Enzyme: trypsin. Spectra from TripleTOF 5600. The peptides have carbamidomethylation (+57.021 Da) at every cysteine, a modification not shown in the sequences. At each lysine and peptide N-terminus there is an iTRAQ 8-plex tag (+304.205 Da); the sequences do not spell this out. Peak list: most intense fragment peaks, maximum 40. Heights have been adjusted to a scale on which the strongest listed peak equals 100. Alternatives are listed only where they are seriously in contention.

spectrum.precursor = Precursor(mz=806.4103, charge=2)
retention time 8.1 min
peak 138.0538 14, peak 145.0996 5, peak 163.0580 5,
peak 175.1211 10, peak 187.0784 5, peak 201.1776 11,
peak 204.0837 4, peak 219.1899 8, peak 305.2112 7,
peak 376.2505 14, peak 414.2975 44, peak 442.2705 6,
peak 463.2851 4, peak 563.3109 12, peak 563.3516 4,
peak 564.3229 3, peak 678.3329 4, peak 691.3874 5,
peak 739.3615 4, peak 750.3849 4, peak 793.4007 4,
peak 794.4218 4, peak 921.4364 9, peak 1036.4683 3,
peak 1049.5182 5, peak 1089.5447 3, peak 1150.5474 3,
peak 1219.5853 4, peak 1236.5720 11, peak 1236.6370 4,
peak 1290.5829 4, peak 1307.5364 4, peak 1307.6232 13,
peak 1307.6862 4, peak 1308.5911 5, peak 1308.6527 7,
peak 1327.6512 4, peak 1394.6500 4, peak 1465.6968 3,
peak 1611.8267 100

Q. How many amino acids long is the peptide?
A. It contains 12 residues.

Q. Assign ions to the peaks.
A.
175.12: y1
305.21: cleaved tag
376.25: b1
463.29: b2
563.31: y5
678.33: y6
691.39: b4
921.44: y8
1036.47: y9
1049.52: b7
1219.59: b9-H2O
1236.57: y11
1611.83: parent

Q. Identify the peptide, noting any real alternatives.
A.
  ASIDQDDSTLSR (very high)

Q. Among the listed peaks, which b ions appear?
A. b1, b2, b4 and b7.